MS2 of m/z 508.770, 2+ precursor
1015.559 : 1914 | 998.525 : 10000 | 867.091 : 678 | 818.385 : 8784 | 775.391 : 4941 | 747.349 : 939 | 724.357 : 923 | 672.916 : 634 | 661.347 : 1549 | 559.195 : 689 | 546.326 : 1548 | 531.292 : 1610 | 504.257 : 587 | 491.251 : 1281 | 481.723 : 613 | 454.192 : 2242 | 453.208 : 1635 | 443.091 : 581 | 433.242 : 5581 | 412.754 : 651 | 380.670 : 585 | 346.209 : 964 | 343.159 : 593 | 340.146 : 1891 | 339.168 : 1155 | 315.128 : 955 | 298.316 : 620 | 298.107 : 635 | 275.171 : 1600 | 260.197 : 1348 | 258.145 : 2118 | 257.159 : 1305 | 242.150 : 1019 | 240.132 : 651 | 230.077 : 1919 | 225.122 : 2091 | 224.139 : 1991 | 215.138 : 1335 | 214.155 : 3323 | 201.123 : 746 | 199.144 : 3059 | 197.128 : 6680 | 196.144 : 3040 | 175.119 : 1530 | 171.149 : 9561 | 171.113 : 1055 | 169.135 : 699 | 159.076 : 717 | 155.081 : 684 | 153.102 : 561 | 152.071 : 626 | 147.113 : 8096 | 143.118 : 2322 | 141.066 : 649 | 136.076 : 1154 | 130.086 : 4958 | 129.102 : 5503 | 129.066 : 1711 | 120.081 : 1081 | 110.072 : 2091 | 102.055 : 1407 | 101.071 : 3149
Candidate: QLNDISAQK (confidence 0.90)
Share of listed intensity explained: 42%
Bond coverage: 7 of 8
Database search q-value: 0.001
Protein: Myosin heavy chain, fast skeletal muscle (zgc:66156, A0AB32TF38)
Taxon: Danio rerio
Measured neutral mass: 1015.525 Da
Fragment matches:
147.113	y1
433.242	y4
129.102	y1-H2O
130.086	y1-NH3
775.391	y7
214.155	a2
101.071	a1
454.192	b4-NH3
258.145	y2-NH3
225.122	b2-NH3
224.139	b2-H2O
453.208	b4-H2O
275.171	y2
661.347	y6
546.326	y5
257.159	y2-H2O
339.168	b3-NH3
242.150	b2
346.209	y3
724.357	b7-H2O
343.159	int. LND

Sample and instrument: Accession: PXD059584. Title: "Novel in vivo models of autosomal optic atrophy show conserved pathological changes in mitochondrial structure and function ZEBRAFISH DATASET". Sample organism: Danio rerio. The sample: material: larval heads. Proteins were subjected to digestion with trypsin. Analysis was carried out on Q Exactive. Charge deconvolution was applied to those fragments whose charge was readable.